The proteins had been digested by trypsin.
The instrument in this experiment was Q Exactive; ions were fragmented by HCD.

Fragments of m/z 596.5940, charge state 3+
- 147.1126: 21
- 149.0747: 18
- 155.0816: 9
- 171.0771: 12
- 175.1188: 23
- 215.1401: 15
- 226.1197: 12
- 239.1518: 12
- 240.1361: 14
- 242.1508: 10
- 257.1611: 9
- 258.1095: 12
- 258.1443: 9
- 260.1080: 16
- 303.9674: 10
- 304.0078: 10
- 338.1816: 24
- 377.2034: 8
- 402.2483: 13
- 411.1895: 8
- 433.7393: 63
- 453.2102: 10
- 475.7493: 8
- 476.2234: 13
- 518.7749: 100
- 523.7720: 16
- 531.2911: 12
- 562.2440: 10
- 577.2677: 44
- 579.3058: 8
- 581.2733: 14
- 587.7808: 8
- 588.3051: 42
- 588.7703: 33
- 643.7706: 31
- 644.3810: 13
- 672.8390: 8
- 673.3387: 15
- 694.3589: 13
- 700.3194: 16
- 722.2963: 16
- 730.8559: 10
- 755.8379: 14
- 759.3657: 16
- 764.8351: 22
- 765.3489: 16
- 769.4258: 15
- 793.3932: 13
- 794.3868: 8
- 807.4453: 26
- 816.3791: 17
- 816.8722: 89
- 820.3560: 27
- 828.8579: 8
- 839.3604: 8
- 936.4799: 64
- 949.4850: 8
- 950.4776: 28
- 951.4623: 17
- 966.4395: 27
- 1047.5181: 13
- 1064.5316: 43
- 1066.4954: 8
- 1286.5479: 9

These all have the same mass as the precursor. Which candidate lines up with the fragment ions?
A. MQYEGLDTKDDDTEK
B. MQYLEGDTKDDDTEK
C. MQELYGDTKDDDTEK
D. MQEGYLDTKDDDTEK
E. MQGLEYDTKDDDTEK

MQELYGDTKDDDTEK, labeled C.

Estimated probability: 99%
Ion assignments: 643.7706 y11++, 820.3560 y14-NH3++, 764.8351 y13++, 147.1126 y1+, 260.1080 b2+, 700.3194 y12++, 722.2963 y6+, 755.8379 y13-H2O++, 476.2234 y8++, 562.2440 y10++, 258.1443 y2-H2O+, 1286.5479 y11+, 1066.4954 b9+, 377.2034 y3+, 828.8579 y14++
Probable co-eluting peptide: KQEYLEVQR (2+), giving 175.1188 y1+, 257.1611 b2+, 402.2483 y3+, 531.2911 y4+, 644.3810 y5+, 807.4453 y6+, 936.4799 y7+